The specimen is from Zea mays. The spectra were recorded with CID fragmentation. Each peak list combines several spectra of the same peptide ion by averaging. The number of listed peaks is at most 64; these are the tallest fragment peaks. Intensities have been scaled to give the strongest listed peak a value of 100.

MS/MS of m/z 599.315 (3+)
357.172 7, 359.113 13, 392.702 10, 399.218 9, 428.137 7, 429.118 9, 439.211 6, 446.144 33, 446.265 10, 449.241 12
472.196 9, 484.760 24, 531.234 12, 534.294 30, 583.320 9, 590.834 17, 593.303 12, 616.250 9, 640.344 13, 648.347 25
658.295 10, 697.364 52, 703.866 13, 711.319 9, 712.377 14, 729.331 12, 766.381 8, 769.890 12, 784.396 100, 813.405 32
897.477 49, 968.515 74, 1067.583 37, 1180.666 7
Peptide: GLSDQDIVALSGGHTLGR
ID confidence: very strong, 99%
Calculated mass: 1794.9224 Da | Matched intensity: 94% | Residues the ladder does not order: G1-L2, T15-R18
Matched peaks:
internal QDI 357.172
internal DQD 359.113
y(8)++ 392.702
internal DIVA 399.218
internal SDQD 446.144
y(4) 446.265
y(9)++ 449.241
internal DQDI 472.196
y(10)++ 484.760
y(11)++ 534.294
y(5) 583.320
y(12)++ 590.834
prec-H2O+++ 593.303
b(6) 616.250
y(6) 640.344
y(13)++ 648.347
y(7) 697.364
y(14)-NH3++ 703.866
b(7)-H2O 711.319
y(14)++ 712.377
b(7) 729.331
y(8)-H2O 766.381
y(15)++ 769.890
y(8) 784.396
y(16)++ 813.405
y(9) 897.477
y(10) 968.515
y(11) 1067.583
y(12) 1180.666